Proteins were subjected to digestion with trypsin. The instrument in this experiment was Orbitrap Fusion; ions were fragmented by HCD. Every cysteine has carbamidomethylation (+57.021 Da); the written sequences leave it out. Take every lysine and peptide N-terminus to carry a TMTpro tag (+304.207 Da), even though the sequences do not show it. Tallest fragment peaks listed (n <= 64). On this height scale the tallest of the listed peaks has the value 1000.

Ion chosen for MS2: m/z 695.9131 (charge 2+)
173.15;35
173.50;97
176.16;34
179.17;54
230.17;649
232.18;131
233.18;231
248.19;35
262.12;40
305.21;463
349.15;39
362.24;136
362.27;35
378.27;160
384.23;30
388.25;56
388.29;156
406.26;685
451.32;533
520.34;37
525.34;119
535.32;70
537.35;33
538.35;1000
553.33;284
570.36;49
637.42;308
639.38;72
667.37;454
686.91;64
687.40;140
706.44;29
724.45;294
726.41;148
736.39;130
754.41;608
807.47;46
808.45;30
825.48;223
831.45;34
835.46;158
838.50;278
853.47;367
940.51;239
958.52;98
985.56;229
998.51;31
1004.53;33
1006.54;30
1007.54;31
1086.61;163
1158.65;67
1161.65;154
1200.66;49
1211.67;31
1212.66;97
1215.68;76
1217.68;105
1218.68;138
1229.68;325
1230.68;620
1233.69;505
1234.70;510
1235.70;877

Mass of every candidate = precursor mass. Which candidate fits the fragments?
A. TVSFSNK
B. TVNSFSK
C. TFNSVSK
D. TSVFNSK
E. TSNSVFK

The answer is C.

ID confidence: very strong
Fragment assignments: 451.32 (y1), 538.35 (y2), 637.42 (y3), 724.45 (y4), 838.50 (y5), 985.56 (y6), 406.26 (b1), 553.33 (b2), 667.37 (b3), 754.41 (b4), 853.47 (b5), 940.51 (b6), 520.34 (y2-H2O), 706.44 (y4-H2O), 535.32 (b2-H2O), 736.39 (b4-H2O), 835.46 (b5-H2O), 378.27 (a1), 525.34 (a2), 639.38 (a3), 726.41 (a4), 825.48 (a5), 686.91 (precursor-H2O++), 687.40 (precursor-NH3++), 262.12 (internal FN), 349.15 (internal FNS), 305.21 (tag ion)